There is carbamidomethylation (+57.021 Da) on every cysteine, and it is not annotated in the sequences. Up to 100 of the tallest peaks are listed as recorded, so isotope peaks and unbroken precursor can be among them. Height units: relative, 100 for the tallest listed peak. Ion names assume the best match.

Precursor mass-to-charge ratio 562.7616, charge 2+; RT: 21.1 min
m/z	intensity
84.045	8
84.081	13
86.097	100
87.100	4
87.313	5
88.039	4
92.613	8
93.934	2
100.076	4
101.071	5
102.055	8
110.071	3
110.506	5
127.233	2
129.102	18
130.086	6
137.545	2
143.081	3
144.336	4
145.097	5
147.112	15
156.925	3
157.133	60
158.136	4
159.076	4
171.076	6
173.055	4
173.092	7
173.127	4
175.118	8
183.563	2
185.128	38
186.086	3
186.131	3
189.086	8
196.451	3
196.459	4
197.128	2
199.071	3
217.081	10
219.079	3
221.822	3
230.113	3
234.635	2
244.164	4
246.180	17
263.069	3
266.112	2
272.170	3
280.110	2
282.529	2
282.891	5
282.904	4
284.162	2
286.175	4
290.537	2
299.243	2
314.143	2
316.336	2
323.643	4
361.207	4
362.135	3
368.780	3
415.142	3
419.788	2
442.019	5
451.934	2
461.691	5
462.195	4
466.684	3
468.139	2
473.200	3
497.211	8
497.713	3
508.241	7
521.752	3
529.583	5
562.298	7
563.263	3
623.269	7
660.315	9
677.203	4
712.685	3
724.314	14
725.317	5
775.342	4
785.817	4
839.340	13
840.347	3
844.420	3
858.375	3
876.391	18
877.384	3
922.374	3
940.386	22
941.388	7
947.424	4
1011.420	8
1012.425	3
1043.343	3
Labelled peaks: 147.112 [y1 +K]; 246.180 [y2 +V]; 361.207 [y3 +D]; 508.241 [y4 +M(ox)]; 623.269 [y5 +D]; 724.314 [y6 +T]; 839.340 [y7 +D]; 940.386 [y8 +T]; 1011.420 [y9 +A]; 185.128 [b2 +LA]; 286.175 [b3 +T]; 129.102 [y1-H2O]; 130.086 [y1-NH3]; 660.315 [y6-CH4SO]; 775.342 [y7-CH4SO]; 876.391 [y8-CH4SO]; 922.374 [y8-H2O]; 461.691 [y8-H2O++]; 947.424 [y9-CH4SO]; 497.211 [y9-H2O++]; 157.133 [a2]; 145.097 [internal-AT-CO]; 173.092 [internal-AT]; 189.086 [internal-TD-CO]; 199.071 [internal-TD-H2O]; 217.081 [internal-TD]; 263.069 [internal-DM(ox)]; 362.135 [internal-M(ox)DV]; 84.081 [immonium K-NH3]; 86.097 [immonium L/I]; 88.039 [immonium D]; 87.100 [immonium L/I iso1]; 158.136 [a2 iso1]; 186.131 [b2 iso1]; 462.195 [y8-H2O++ iso1]; 497.713 [y9-H2O++ iso1]; 725.317 [y6 iso1]; 840.347 [y7 iso1]; 941.388 [y8 iso1]; 1012.425 [y9 iso1]
Interpretation: LATDTDM(ox)DVK
Confidence in the match: 0.99
Modifications: oxidation on M7 | Monoisotopic mass: 1123.5067 Da | Precursor mass error: +1.7 ppm | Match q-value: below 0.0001 | Protein match: Protein phosphatase 2, regulatory subunit A, beta b (PPP2R1B, A0A671WF64) | Neutral mass: 1123.509 Da | Order not fixed by the main ion series: none

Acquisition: The sample was sourced from Sparus aurata. Recorded for this sample: material: skin mucus; treatment: hypoxia. Enzyme used for proteolysis: trypsin. MS used: Q Exactive.